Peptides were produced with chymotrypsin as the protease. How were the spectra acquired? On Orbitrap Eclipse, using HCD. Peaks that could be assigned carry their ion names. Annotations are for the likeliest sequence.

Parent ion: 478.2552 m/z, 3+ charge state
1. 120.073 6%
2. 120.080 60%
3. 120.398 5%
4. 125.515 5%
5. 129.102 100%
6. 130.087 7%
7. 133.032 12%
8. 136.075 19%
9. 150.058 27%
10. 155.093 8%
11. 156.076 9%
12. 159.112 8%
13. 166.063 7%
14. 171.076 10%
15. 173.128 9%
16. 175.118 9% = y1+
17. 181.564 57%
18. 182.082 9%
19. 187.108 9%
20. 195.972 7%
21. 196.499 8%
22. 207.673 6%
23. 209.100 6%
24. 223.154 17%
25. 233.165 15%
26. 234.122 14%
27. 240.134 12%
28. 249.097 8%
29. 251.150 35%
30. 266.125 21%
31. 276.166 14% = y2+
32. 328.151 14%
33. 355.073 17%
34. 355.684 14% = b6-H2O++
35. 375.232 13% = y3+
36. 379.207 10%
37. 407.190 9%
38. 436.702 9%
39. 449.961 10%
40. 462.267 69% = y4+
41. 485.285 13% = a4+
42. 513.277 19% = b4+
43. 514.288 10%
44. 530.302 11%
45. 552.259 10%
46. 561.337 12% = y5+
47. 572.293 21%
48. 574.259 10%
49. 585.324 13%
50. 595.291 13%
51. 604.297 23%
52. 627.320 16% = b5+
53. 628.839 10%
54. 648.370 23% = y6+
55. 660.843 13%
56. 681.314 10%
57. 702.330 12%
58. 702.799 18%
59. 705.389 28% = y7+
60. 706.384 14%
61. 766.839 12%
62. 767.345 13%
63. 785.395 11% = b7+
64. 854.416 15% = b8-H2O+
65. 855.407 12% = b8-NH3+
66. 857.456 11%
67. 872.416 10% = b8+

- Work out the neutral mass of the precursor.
  In daltons, 1431.744, from (m/z − 1.00728) × 3.

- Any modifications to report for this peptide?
  The answer is no.

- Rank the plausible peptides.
  1. RINENTGSVSVTR, probability 0.99

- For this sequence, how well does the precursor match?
  The calculated m/z equals 478.2549; accordingly, the error equals +0.5 ppm.

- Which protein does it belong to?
  Cadherin-13 (CDH13, P55290), residues 189 to 201.